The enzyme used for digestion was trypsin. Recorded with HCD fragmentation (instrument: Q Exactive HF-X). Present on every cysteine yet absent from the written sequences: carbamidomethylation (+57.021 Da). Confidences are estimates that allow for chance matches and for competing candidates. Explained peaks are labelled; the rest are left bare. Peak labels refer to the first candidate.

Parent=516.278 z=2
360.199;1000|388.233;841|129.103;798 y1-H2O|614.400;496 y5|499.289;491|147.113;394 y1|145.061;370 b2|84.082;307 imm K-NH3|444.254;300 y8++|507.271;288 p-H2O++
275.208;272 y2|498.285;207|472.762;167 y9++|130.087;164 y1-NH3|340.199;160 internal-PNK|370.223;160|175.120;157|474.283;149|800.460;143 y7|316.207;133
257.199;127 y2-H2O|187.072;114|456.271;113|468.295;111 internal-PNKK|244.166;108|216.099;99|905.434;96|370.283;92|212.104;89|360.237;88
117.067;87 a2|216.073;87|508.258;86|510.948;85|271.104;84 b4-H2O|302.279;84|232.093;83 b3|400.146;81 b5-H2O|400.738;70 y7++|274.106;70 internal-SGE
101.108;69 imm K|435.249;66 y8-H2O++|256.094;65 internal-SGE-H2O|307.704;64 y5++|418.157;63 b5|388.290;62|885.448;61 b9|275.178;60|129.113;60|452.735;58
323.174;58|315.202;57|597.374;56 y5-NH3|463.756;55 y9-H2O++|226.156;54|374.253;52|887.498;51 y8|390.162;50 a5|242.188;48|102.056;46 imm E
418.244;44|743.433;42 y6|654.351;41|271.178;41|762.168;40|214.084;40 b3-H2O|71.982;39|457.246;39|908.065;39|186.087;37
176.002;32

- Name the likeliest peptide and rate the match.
  SGSGEPNKKK (very high)